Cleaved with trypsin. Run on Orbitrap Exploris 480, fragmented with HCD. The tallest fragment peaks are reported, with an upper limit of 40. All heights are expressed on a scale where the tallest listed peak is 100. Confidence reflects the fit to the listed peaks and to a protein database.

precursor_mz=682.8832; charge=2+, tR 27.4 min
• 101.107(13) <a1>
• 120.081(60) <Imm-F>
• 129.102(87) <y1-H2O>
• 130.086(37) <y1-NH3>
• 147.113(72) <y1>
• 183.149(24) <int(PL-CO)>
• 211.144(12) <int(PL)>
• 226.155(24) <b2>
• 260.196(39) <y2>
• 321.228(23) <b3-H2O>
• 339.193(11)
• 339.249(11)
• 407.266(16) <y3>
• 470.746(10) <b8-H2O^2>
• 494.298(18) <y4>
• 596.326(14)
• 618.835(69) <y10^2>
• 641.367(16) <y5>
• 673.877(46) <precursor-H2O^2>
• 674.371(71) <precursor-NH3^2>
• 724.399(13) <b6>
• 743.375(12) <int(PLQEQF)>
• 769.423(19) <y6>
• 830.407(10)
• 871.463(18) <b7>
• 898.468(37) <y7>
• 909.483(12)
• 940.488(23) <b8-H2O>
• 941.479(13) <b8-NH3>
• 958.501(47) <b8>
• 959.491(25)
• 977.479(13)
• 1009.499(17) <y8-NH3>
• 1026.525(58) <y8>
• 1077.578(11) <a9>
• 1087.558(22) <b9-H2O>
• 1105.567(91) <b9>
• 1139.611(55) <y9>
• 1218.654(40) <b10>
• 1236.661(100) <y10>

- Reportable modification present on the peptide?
  No reportable modification.

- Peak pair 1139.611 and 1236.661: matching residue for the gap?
  A residue mass of 97.053, that of proline (P), matches the observed gap of 97.050.

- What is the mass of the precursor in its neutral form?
  1363.752 Da, which is the difference m/z − 1.00728 multiplied by 2.

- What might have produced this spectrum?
  KPLQEQFSFIK
Chance of being right: 99%